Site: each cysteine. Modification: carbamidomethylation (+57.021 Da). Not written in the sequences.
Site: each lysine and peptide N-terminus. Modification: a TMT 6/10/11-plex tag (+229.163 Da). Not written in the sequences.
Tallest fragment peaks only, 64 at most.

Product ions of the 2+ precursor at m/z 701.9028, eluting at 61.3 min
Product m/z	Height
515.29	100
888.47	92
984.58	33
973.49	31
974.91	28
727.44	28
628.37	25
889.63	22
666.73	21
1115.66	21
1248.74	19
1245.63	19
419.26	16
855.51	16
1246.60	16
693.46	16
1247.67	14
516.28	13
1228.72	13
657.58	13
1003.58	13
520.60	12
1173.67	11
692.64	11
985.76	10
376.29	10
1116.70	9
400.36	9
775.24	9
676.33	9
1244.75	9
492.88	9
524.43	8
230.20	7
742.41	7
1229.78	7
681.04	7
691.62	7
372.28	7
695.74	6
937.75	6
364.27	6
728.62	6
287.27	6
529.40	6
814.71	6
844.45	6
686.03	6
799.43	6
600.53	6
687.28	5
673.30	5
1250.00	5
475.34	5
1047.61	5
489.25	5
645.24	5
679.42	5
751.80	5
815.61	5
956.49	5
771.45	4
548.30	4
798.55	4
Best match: GLDLVQEMIR
Estimated confidence: 0.99
Monoisotopic mass: 1401.7853 Da
Intensity explained: 54%
Cleavages seen: 9 of 9
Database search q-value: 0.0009
Source protein: Propionyl-CoA carboxylase alpha chain, mitochondrial (PCCA, P05165)
Location: 366-375
Taxon: Homo sapiens
Neutral mass: 1401.791 Da
Peak labels: 419.26 y3+, 548.30 y4+, 676.33 y5+, 888.47 y7+, 1003.58 y8+, 287.27 b1+, 400.36 b2+, 515.29 b3+, 628.37 b4+, 727.44 b5+, 855.51 b6+, 984.58 b7+, 1115.66 b8+, 1228.72 b9+, 372.28 a2+, 600.53 a4+, 956.49 a7+, 516.28 b3+ isotope, 728.62 b5+ isotope, 889.63 y7+ isotope, 985.76 b7+ isotope, 1229.78 b9+ isotope

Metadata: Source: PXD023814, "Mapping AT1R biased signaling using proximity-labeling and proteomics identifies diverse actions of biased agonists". The analysed material came from Homo sapiens. The digest was prepared with trypsin. Fragmentation type: CID. Expect fragment mass errors of up to 0.5 m/z.